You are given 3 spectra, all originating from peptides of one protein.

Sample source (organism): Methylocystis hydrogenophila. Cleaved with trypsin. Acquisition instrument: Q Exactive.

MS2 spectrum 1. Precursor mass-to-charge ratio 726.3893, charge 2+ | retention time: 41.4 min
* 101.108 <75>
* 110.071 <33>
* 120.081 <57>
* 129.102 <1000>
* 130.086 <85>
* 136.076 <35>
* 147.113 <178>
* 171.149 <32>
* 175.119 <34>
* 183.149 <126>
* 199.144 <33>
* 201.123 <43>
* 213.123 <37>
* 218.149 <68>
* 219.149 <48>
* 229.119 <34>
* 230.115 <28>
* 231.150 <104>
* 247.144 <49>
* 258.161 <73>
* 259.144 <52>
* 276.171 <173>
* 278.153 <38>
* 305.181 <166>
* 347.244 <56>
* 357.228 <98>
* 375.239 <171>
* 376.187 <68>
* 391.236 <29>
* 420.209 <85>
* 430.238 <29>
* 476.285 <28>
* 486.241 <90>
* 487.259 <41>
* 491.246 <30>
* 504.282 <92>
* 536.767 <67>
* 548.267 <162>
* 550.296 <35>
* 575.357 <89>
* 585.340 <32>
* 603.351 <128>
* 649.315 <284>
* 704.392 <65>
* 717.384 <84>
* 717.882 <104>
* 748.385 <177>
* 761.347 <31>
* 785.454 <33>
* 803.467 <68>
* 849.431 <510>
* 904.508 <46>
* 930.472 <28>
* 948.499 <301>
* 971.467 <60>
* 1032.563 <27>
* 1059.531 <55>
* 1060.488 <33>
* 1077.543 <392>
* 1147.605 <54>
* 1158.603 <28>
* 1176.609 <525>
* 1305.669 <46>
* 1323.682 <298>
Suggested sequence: KFVEVTVTGADSAK
Reliability: 0.99
What each peak is: [(101.108, "a1"), (120.081, "immonium F"), (129.102, "y1-H2O"), (130.086, "y1-NH3"), (147.113, "y1"), (201.123, "y2-NH3"), (218.149, "y2"), (219.149, "internal FV-CO"), (229.119, "internal VE"), (230.115, "internal TGA"), (247.144, "internal FV"), (258.161, "b2-H2O"), (259.144, "b2-NH3"), (276.171, "b2"), (305.181, "y3"), (347.244, "a3"), (357.228, "b3-H2O"), (375.239, "b3"), (376.187, "internal FVE"), (420.209, "y4"), (476.285, "a4"), (487.259, "b4-NH3"), (491.246, "y5"), (504.282, "b4"), (548.267, "y6"), (575.357, "a5"), (585.340, "b5-H2O"), (603.351, "b5"), (649.315, "y7"), (704.392, "b6"), (717.384, "precursor-H2O 2+"), (717.882, "precursor-NH3 2+"), (748.385, "y8"), (785.454, "b7-H2O"), (803.467, "b7"), (849.431, "y9"), (904.508, "b8"), (948.499, "y10"), (1032.563, "b10"), (1059.531, "y11-H2O"), (1077.543, "y11"), (1147.605, "b11"), (1158.603, "y12-H2O"), (1176.609, "y12"), (1305.669, "b13"), (1323.682, "y13")]

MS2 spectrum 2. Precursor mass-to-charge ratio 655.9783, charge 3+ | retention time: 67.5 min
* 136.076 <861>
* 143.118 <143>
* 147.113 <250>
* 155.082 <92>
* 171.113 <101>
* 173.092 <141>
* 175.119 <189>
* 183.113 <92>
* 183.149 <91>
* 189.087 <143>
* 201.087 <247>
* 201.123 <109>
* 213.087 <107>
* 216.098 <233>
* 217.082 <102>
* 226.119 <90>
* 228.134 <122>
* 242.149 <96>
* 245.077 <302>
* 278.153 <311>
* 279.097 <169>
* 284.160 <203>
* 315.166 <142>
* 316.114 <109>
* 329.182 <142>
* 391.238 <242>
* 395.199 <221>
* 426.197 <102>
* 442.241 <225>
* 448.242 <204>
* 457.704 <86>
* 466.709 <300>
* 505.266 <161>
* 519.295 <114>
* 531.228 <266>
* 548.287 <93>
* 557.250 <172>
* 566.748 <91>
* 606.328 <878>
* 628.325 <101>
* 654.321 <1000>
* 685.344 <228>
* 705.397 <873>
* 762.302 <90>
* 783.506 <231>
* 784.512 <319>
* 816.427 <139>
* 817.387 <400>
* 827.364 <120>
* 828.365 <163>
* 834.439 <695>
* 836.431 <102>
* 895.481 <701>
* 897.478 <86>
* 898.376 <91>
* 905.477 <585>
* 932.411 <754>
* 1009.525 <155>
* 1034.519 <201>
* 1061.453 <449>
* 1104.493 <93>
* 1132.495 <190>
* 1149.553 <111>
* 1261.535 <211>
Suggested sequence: GLRDPDYDEAEVSQIMK
Reliability: 0.99
What each peak is: [(136.076, "immonium Y"), (143.118, "a2"), (147.113, "y1"), (171.113, "b2"), (173.092, "internal EA-CO"), (201.087, "internal EA"), (213.087, "internal DP"), (216.098, "internal SQ"), (217.082, "internal DE-CO"), (242.149, "internal QI"), (245.077, "internal DE"), (278.153, "y2"), (279.097, "internal DY"), (315.166, "internal VSQ"), (316.114, "internal DEA"), (329.182, "internal SQI"), (391.238, "y3"), (442.241, "b4"), (457.704, "b8-H2O 2+"), (466.709, "b8 2+"), (519.295, "y4"), (531.228, "b9 2+"), (566.748, "b10 2+"), (606.328, "y5"), (654.321, "b6"), (705.397, "y6"), (816.427, "y7-H2O"), (817.387, "b7"), (834.439, "y7"), (905.477, "y8"), (932.411, "b8"), (1034.519, "y9"), (1061.453, "b9"), (1104.493, "a10"), (1132.495, "b10"), (1149.553, "y10"), (1261.535, "b11")]

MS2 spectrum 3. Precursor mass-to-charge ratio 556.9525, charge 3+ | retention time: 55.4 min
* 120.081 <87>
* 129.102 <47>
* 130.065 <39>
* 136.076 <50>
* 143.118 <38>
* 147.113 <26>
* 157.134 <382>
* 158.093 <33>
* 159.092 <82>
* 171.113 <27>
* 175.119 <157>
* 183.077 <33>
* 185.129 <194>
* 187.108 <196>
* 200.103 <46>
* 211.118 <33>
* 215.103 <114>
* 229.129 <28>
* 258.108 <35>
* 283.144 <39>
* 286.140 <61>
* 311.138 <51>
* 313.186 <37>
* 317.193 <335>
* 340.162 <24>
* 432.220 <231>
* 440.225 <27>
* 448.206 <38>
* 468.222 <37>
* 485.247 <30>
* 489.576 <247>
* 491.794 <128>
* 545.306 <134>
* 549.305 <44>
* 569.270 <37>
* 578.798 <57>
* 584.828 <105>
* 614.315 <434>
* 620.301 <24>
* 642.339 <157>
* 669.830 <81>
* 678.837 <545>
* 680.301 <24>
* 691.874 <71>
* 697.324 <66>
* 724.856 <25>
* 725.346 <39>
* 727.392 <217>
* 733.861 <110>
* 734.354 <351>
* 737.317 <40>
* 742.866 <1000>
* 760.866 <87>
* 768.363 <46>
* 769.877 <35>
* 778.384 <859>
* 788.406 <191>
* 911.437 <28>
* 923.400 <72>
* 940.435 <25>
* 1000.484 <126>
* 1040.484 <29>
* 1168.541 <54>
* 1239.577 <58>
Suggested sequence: LAQEARPDGWLDAAR
Reliability: 0.99
What each peak is: [(157.134, "a2"), (158.093, "y1-NH3"), (159.092, "immonium W"), (175.119, "y1"), (185.129, "b2"), (200.103, "internal AQ"), (229.129, "y2-NH3"), (258.108, "internal QE"), (313.186, "b3"), (317.193, "y3"), (432.220, "y4"), (440.225, "internal ARPD"), (485.247, "internal QEAR"), (545.306, "y5"), (569.270, "internal PDGWL"), (578.798, "y10 2+"), (614.315, "y11 2+"), (669.830, "y12-H2O 2+"), (678.837, "y12 2+"), (733.861, "y13-H2O 2+"), (734.354, "y13-NH3 2+"), (742.866, "y13 2+"), (769.877, "y14-NH3 2+"), (778.384, "y14 2+"), (788.406, "y7"), (1000.484, "y9")]

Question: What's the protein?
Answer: Arginine biosynthesis bifunctional protein ArgJ (argJ, A0ABX6EEW3, Methylocystis rosea).

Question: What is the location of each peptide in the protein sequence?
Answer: LAQEARPDGWLDAAR (142-156), KFVEVTVTGADSAK (291-304), GLRDPDYDEAEVSQIMK (362-378).

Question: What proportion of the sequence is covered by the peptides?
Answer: They cover 11% of the protein, 46 of its 415 residues.